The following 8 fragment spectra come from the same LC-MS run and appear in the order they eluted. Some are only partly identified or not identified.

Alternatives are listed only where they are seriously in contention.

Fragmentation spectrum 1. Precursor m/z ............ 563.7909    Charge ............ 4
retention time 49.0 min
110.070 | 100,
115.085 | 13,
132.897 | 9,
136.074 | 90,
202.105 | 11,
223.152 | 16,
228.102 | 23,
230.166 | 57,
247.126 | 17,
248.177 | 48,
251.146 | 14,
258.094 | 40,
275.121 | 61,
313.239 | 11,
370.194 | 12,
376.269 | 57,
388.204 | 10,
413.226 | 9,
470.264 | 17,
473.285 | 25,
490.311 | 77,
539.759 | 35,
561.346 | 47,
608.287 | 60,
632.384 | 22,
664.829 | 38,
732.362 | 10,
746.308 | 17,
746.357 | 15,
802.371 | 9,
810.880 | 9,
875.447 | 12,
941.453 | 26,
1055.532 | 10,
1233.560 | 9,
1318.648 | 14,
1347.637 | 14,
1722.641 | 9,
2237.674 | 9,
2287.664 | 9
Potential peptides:
#1 HHLQDDVRVDLYEAANK[+229.1629]	99%
Mods: a TMT 6/10/11-plex tag on K17; Backbone bonds with an ion: 10 of 16; Protein's organism: Mus musculus
Explained peaks: 110.07 is immonium H; 136.07 is immonium Y; 223.15 is internal HL-CO; 230.17 is whole tag; 247.13 is a2; 251.15 is internal HL; 275.12 is b2; 370.19 is b3-H2O; 376.27 is y1; 388.20 is b3; 470.26 is internal DVRV; 473.29 is y2-NH3; 490.31 is y2; 561.35 is y3; 608.29 is b10++; 632.38 is y4; 664.83 is b11++; 746.31 is b6; 746.36 is b12++; 802.37 is b13-NH3++; 810.88 is b13++

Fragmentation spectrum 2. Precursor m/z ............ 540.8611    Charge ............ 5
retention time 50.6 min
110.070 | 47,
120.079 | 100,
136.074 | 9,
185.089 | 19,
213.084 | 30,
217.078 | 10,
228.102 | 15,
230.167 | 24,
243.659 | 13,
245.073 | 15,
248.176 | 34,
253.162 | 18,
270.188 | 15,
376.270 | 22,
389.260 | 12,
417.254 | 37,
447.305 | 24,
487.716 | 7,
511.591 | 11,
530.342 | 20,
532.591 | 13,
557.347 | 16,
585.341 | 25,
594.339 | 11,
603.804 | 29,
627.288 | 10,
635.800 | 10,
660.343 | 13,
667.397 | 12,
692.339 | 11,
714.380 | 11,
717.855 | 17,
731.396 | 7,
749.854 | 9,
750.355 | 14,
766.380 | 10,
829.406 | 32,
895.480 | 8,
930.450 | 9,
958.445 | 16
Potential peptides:
#1 LRFPAEDEFPDLSSHNNHM[+15.9949]AK[+229.1629]	99%
Mods: oxidation on M19 and a TMT 6/10/11-plex tag on K21; Backbone bonds with an ion: 14 of 20; Protein's organism: Mus musculus
Explained peaks: 110.07 is immonium H; 120.08 is immonium F; 185.09 is internal PD-CO; 213.08 is internal PD; 217.08 is internal ED-CO; 230.17 is whole tag; 245.07 is internal ED; 253.16 is b2-NH3; 270.19 is b2; 376.27 is y1; 389.26 is a3; 417.25 is b3; 447.31 is y2; 530.34 is y3-CH4SO; 532.59 is y12+++; 557.35 is a5; 585.34 is b5; 594.34 is y3; 603.80 is y9-CH4SO++; 627.29 is y9-NH3++; 635.80 is y9++; 660.34 is y10-CH4SO++; 667.40 is y4-CH4SO; 692.34 is y10++; 714.38 is b6; 717.86 is y11-CH4SO++; 731.40 is y4; 749.85 is y11++; 750.36 is b13-H2O++; 829.41 is b7; 895.48 is y6-CH4SO; 930.45 is a8; 958.45 is b8

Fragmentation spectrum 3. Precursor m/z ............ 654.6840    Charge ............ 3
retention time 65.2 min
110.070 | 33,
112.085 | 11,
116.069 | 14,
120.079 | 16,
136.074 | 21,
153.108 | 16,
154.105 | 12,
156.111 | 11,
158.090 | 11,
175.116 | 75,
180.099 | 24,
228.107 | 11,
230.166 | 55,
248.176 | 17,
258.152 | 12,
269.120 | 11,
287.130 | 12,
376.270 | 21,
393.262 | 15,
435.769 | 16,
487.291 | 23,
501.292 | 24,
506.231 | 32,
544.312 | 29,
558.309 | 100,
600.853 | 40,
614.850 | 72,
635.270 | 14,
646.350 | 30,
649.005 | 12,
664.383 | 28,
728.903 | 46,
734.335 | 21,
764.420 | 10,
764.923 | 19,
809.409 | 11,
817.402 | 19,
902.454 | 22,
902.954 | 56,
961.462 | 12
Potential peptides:
#1 [+229.1629]-VK[+229.1629]E[-18.0106]GM[+15.9949]NIVEAMER	85%
#2 something unlisted	15%
Mods: a TMT 6/10/11-plex tag on the N-terminus, a TMT 6/10/11-plex tag on K2, dehydration on E3 and oxidation on M5; Backbone bonds with an ion: 8 of 12; Protein's organism: Mus musculus
Explained peaks: 112.09 is immonium R-NH3; 158.09 is y1-NH3; 175.12 is y1; 230.17 is whole tag; 287.13 is y2-NH3; 501.29 is b5++; 506.23 is y4; 558.31 is b6++; 614.85 is b7++; 635.27 is y5; 649.01 is parent-NH3+++; 664.38 is b8++; 728.90 is b9++; 734.34 is y6; 764.42 is b10++; 817.40 is y12++; 961.46 is y8

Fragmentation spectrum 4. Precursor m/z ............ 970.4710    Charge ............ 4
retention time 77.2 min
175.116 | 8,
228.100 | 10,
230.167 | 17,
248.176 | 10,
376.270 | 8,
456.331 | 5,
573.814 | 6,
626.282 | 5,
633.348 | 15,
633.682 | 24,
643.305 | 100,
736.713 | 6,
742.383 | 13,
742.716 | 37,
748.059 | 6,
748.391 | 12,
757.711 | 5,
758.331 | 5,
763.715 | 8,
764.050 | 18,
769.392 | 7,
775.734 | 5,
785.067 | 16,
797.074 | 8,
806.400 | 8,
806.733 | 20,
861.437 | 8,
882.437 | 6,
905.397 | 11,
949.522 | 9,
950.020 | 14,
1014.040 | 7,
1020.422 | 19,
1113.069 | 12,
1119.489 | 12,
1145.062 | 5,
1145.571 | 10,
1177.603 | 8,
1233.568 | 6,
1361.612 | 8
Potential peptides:
#1 [+229.1629]-LLPERK[+229.1629]EVEETDEM[+15.9949]DQVELVDFDPNQER at M+2	80%
#2 [+229.1629]-LLPERK[+229.1629]EVEETDEM[+15.9949]DQ[+0.9840]VELVDFDPNQER at M+1	10%
Protein's organism: Mus musculus
Explained peaks for the first candidate: 175.12 is y1; 230.17 is whole tag; 456.33 is b2; 626.28 is y5-NH3; 633.35 is b12+++; 633.68 is b12+++ 13C; 643.31 is y5; 758.33 is y6; 763.72 is b15+++; 764.05 is b15+++ 13C; 806.40 is b16+++; 806.73 is b16+++ 13C; 882.44 is b18+++; 905.40 is y7; 949.52 is b12++; 950.02 is b12++ 13C; 1014.04 is b13++; 1020.42 is y8; 1119.49 is y9; 1145.06 is b15++; 1145.57 is b15++ 13C; 1361.61 is y11

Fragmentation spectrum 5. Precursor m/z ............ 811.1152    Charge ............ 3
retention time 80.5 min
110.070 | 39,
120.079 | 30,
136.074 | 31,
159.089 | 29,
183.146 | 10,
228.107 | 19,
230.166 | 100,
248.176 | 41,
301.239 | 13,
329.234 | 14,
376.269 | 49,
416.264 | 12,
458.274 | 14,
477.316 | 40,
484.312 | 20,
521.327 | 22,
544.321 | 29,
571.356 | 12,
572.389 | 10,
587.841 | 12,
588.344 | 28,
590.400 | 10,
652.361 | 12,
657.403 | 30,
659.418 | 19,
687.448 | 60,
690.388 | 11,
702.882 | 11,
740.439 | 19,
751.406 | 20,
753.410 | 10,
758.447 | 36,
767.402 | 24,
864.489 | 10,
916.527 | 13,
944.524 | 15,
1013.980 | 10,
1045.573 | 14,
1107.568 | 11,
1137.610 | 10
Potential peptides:
#1 [+229.1629]-VTSAYLQDIEN[+0.9840]AYK[+229.1629]K[+229.1629]	90%
Mods: a TMT 6/10/11-plex tag on the N-terminus, deamidation on N11, a TMT 6/10/11-plex tag on K14 and a TMT 6/10/11-plex tag on K15; Backbone bonds with an ion: 7 of 14; Protein's organism: Mus musculus
Explained peaks: 136.07 is immonium Y; 230.17 is whole tag; 301.24 is a1; 329.23 is b1; 376.27 is y1; 484.31 is y4++; 588.34 is b4; 751.41 is b5; 864.49 is b6; 1107.57 is b8

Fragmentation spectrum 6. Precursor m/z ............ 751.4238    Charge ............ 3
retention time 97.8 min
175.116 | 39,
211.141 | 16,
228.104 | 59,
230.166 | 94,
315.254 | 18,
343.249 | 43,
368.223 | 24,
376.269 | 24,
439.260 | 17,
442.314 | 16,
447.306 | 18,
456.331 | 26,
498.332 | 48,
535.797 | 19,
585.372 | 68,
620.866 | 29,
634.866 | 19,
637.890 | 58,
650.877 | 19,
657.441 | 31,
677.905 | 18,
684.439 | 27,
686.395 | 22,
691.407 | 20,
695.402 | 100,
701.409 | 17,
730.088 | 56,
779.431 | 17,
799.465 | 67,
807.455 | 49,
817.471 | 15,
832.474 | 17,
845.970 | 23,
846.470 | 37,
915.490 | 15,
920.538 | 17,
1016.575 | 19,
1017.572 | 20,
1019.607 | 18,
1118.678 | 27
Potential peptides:
#1 [+229.1629]-LLEVDN[+0.9840]RVVLPM[+15.9949]ELPIR	98%
Mods: a TMT 6/10/11-plex tag on the N-terminus, deamidation on N6 and oxidation on M12; Backbone bonds with an ion: 10 of 16
Explained peaks: 175.12 is y1; 230.17 is whole tag; 315.25 is a1; 343.25 is b1; 368.22 is y3-NH3; 456.33 is b2; 498.33 is y4; 535.80 is b7++; 585.37 is b3; 634.87 is b9++; 684.44 is b4; 691.41 is b10++; 730.09 is parent-CH4SO+++; 799.47 is b5; 807.46 is y7-CH4SO; 920.54 is y8-CH4SO; 1019.61 is y9-CH4SO; 1118.68 is y10-CH4SO

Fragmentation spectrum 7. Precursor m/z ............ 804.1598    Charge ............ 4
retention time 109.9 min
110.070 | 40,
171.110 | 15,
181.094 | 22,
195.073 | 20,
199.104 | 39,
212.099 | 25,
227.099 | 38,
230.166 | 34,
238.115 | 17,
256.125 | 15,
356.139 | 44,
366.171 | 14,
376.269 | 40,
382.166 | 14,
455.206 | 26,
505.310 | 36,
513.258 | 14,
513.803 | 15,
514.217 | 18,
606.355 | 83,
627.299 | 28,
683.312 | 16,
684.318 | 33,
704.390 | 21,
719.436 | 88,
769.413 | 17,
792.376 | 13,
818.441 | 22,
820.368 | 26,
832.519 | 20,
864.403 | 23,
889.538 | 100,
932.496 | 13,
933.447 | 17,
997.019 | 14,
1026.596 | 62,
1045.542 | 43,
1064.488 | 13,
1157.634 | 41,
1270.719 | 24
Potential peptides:
#1 NPSTNLGPTLEPEEVVEHLMHGILTEK[+229.1629]	99%
Mods: a TMT 6/10/11-plex tag on K27; Backbone bonds with an ion: 18 of 26; Protein's organism: Mus musculus
Explained peaks: 110.07 is immonium H; 171.11 is internal LG; 181.09 is internal PT-H2O; 195.07 is b2-NH3; 199.10 is internal PT; 212.10 is b2; 227.10 is internal EP; 230.17 is whole tag; 238.12 is internal GPT-H2O; 256.13 is internal GPT; 356.14 is internal EPE; 366.17 is internal VEH; 376.27 is y1; 382.17 is b4-H2O; 455.21 is internal PEEV; 505.31 is y2; 513.26 is internal PSTNL; 513.80 is y7++; 514.22 is b5; 606.36 is y3; 627.30 is b6; 683.31 is internal PEEVVE; 684.32 is b7; 704.39 is y10++; 719.44 is y4; 818.44 is y12++; 832.52 is y5; 864.40 is b9-H2O; 889.54 is y6; 932.50 is y14++; 997.02 is y15++; 1026.60 is y7; 1045.54 is y16++; 1157.63 is y8; 1270.72 is y9

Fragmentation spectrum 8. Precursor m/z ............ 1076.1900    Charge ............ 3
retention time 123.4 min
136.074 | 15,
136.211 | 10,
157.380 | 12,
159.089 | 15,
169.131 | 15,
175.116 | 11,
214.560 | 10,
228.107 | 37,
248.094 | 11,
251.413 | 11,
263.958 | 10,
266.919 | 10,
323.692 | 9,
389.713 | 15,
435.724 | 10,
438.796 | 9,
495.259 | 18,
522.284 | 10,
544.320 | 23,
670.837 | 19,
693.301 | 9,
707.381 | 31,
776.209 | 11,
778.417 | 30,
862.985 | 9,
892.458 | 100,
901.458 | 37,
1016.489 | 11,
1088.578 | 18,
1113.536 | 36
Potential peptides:
#1 [+229.1629]-ATAAYANPVWTALFDYEPN[+0.9840]GQDELALR	90%
Mods: a TMT 6/10/11-plex tag on the N-terminus and deamidation on N19; Backbone bonds with an ion: 9 of 26; Protein's organism: Mus musculus
Explained peaks: 136.07 is immonium Y; 159.09 is immonium W; 175.12 is y1; 544.32 is b4; 707.38 is b5; 778.42 is b6; 892.46 is b7; 901.46 is y8; 1016.49 is y9; 1088.58 is b9; 1113.54 is y10

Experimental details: Material from Mus musculus was analysed. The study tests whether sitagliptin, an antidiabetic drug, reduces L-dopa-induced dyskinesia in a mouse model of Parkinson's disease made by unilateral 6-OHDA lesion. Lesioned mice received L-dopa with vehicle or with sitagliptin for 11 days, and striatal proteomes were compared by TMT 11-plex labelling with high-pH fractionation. Sample conditions: run type: fraction series; material: striatum; mixed conditions: vehicle + L-dopa and sitagliptin + L-dopa; fraction: fraction 03. The protease here was trypsin. Fragment spectra were generated by HCD and measured on Orbitrap Exploris 240.